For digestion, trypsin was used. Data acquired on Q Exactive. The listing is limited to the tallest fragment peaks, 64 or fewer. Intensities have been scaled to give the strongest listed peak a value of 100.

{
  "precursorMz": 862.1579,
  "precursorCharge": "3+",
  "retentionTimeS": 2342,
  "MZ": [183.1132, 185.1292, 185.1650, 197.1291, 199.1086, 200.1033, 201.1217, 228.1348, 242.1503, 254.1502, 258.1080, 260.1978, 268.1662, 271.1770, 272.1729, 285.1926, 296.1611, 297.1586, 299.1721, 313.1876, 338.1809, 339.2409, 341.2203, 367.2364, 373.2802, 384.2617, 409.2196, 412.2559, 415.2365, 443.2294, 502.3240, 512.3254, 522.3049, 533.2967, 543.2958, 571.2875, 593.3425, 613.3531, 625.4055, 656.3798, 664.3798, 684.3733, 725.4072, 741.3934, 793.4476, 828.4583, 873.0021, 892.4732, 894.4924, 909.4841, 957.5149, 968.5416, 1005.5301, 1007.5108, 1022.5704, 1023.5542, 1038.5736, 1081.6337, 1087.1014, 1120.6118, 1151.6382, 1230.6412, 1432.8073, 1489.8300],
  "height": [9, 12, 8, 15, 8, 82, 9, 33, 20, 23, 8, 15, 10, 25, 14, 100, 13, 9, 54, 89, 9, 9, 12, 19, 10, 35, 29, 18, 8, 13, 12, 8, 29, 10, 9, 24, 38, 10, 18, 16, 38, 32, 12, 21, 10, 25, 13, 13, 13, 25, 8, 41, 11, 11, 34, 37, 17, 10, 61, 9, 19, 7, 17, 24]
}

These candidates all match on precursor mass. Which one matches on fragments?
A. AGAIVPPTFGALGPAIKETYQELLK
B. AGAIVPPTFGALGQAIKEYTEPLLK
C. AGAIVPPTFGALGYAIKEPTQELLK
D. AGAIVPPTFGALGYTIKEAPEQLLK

A (AGAIVPPTFGALGPAIKETYQELLK).

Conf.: 0.99
Peak identities: b3 200.1033, int GAI 242.1503, y2 260.1978, int LGP 268.1662, a4 285.1926, int PPT 296.1611, int GALG 299.1721, b4 313.1876, int GAIV 341.2203, y3 373.2802, a5 384.2617, b5 412.2559, int PPTF 443.2294, y4 502.3240, int PPTFGA 571.2875, y5-NH3 613.3531, y6 793.4476, y7 894.4924, y8-H2O 1005.5301, y19^2+ 1038.5736, y20^2+ 1087.1014, y9 1151.6382, y12 1432.8073, y13 1489.8300